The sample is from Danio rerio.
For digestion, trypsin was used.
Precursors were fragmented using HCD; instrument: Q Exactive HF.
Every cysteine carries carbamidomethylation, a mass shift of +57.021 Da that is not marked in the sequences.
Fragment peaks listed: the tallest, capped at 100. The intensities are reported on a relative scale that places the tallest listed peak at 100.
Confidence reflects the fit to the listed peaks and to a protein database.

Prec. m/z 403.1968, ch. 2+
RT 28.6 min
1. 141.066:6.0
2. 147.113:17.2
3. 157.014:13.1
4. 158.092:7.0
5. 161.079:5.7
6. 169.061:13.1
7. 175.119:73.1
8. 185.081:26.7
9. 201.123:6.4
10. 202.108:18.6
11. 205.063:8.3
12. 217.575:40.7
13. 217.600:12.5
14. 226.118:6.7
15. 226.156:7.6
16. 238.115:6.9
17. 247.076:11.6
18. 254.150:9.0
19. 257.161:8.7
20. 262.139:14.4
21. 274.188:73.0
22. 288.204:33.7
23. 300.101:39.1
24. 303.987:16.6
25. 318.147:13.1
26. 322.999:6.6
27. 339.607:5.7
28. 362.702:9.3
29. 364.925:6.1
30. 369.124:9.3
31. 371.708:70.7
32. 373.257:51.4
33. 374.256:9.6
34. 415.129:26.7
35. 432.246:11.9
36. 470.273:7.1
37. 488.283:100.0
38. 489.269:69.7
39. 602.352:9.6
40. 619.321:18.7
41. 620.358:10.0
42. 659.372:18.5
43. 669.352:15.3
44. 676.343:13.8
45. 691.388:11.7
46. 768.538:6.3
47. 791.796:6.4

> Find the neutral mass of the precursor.
A neutral mass of 804.379 Da follows from (m/z − 1.00728) × 2.

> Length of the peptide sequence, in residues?
Peptide length = 7 residues.

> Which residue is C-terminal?
Arginine, written R.

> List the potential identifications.
EGMDVVR (99%)

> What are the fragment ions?
158.092  y1-NH3
169.061  b2-H2O
175.119  y1
247.076  MD internal
257.161  y2-NH3
274.188  y2
300.101  b3-H2O
373.257  y3
415.129  b4-H2O
470.273  y4-H2O
488.283  y4
619.321  y5
676.343  y6
Another precursor seems to contribute: M[Oxidation]GIGGLDK (2+), giving y1 147.113, b2 205.063, y2 262.139, b3 318.147, y4 432.246, y5 489.269, y6 602.352, y7 659.372